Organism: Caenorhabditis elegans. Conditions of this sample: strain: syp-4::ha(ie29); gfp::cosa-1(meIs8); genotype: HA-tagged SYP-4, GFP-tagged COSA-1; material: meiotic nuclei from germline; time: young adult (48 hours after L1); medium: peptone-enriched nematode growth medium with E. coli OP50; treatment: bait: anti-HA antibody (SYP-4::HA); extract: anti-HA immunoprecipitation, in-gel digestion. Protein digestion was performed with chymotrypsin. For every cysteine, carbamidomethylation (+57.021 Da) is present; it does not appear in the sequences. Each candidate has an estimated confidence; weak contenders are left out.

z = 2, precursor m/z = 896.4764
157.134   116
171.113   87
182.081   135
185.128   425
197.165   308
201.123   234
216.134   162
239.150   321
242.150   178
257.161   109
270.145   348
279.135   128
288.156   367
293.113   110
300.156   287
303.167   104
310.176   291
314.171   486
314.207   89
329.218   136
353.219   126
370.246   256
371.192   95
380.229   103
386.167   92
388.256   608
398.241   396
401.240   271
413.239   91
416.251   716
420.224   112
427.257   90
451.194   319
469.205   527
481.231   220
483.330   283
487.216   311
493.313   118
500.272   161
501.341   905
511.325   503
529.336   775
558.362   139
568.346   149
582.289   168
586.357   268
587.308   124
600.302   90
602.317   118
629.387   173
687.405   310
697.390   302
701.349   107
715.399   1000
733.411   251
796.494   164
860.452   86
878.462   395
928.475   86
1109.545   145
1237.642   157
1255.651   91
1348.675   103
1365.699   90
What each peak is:
* 314.171 = b3
* 185.128 = b2
* 310.176 = y2
* 796.494 = b7
* 1237.642 = y10
* 1109.545 = y9
* 182.081 = y1
* 157.134 = a2
* 420.224 = y3-H2O
* 1348.675 = y11-NH3
* 1255.651 = b11
* 427.257 = b4
* 1365.699 = y11
Proposed sequence: IAEIQKIQESDVQKY (fairly high)
Chemical formula: C79H130N20O27; Monoisotopic mass: 1790.9414 Da; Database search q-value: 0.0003; Order taken from the database: I1-A2, Q8-D11, V12-Q13